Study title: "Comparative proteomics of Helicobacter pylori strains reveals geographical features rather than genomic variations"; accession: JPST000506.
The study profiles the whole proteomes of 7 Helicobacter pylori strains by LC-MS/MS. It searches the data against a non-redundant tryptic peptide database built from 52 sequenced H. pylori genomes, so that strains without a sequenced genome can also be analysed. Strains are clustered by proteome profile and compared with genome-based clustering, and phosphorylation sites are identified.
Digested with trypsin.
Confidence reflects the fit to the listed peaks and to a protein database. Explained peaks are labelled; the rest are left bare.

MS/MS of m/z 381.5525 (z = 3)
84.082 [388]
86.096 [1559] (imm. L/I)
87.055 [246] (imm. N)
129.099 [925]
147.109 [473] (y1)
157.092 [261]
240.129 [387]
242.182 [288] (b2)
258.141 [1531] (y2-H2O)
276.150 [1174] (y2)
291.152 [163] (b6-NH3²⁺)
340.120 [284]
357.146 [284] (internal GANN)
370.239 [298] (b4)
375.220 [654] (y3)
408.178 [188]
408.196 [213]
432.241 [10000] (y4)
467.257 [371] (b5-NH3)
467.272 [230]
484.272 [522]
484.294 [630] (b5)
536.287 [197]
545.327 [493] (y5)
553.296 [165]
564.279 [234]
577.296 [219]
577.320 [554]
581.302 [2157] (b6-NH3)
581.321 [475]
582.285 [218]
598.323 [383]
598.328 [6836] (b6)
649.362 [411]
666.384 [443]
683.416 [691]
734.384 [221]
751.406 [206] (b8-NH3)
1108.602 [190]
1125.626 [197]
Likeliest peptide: KIGANNIGVEK - 0.99
Elemental formula: C49H87N15O16
Calculated mass: 1141.6455 Da
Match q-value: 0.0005
From protein: Large ribosomal subunit protein bL19 (rplS, P56044)
Taxon: Helicobacter pylori